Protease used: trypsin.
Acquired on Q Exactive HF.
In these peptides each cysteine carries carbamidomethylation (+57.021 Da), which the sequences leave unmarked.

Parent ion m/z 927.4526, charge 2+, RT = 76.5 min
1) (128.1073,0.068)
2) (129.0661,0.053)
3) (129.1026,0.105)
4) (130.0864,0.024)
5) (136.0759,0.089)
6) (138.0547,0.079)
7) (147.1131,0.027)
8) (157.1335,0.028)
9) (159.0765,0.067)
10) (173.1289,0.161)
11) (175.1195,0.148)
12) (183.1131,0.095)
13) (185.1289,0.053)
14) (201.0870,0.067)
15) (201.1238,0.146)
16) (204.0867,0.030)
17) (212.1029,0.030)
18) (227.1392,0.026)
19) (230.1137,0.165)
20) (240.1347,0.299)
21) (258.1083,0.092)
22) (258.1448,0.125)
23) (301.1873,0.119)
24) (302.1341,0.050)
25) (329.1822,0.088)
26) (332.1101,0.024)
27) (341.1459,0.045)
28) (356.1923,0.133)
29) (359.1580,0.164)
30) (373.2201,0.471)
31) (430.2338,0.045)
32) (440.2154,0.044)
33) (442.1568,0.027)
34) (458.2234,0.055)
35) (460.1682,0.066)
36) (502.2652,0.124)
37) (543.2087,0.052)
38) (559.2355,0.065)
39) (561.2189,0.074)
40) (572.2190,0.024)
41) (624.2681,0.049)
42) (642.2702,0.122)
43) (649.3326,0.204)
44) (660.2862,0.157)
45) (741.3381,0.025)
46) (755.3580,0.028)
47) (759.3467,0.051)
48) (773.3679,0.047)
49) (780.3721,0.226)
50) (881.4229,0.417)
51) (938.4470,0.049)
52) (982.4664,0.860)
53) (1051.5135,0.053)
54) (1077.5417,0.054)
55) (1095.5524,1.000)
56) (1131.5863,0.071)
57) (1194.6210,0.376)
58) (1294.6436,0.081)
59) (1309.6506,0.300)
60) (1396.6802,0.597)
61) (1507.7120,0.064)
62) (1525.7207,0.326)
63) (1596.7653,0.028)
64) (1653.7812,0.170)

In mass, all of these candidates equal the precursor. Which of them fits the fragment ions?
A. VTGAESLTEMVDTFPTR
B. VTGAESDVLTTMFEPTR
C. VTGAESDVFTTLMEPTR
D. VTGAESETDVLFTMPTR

B. The b and y ion matches total 11 for A, 20 for B, 16 for C and 11 for D.

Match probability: 99%
Ions assigned: 129.0661 [internal GA], 159.0765 [internal TG], 173.1289 [a(2)], 175.1195 [y(1)], 183.1131 [b(2)-H2O], 201.0870 [internal AE], 201.1238 [b(2)], 212.1029 [internal TGA-H2O], 230.1137 [internal TGA], 240.1347 [b(3)-H2O], 258.1083 [internal GAE], 258.1448 [b(3)], 301.1873 [a(4)], 302.1341 [internal SDV], 329.1822 [b(4)], 332.1101 [internal ESD], 356.1923 [y(3)-NH3], 359.1580 [internal TGAE], 373.2201 [y(3)], 430.2338 [a(5)], 440.2154 [b(5)-H2O], 458.2234 [b(5)], 502.2652 [y(4)], 642.2702 [b(7)-H2O], 649.3326 [y(5)], 660.2862 [b(7)], 741.3381 [b(8)-H2O], 759.3467 [b(8)], 780.3721 [y(6)], 881.4229 [y(7)], 982.4664 [y(8)], 1077.5417 [y(9)-H2O], 1095.5524 [y(9)], 1194.6210 [y(10)], 1309.6506 [y(11)], 1396.6802 [y(12)], 1507.7120 [y(13)-H2O], 1525.7207 [y(13)], 1596.7653 [y(14)], 1653.7812 [y(15)]